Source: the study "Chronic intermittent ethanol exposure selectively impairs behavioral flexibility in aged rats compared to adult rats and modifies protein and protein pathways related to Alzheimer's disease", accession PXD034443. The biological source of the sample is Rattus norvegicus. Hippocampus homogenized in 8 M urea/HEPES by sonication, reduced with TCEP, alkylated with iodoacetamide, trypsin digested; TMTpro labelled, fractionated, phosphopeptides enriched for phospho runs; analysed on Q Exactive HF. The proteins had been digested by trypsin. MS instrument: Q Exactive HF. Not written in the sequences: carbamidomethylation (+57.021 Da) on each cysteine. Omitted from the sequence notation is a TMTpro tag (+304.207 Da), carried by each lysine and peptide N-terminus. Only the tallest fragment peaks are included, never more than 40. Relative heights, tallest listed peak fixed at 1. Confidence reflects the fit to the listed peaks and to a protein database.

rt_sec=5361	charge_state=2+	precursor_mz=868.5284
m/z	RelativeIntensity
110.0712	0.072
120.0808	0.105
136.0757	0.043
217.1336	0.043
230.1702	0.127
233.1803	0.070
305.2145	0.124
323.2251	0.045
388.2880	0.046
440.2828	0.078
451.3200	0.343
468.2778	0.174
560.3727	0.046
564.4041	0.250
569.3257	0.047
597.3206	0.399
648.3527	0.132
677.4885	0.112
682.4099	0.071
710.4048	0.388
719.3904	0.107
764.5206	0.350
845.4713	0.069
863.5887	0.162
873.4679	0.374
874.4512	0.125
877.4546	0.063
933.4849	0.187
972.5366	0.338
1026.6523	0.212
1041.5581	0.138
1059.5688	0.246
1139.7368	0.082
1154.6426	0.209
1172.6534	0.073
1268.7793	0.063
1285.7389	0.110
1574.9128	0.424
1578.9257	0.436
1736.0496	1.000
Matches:
1. YEIYVSILK - near certain, 99%
Modified residues: only the fixed ones
Formula: C71[13C]14H136N12[15N]4O21
Theoretical neutral mass: 1735.0417 Da
Bonds covered: 8 of 8
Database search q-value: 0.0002
Taxon: Rattus norvegicus
Precursor neutral mass: 1735.042 Da
Peaks accounted for: 136.0757 [immonium Y]; 305.2145 [tag ion]; 440.2828 [a1]; 451.3200 [y1]; 468.2778 [b1]; 564.4041 [y2]; 569.3257 [a2]; 597.3206 [b2]; 677.4885 [y3]; 682.4099 [a3]; 710.4048 [b3]; 764.5206 [y4]; 845.4713 [a4]; 863.5887 [y5]; 873.4679 [b4]; 972.5366 [b5]; 1026.6523 [y6]; 1041.5581 [b6-H2O]; 1059.5688 [b6]; 1139.7368 [y7]; 1154.6426 [b7-H2O]; 1172.6534 [b7]; 1268.7793 [y8]; 1285.7389 [b8]; 1736.0496 [precursor]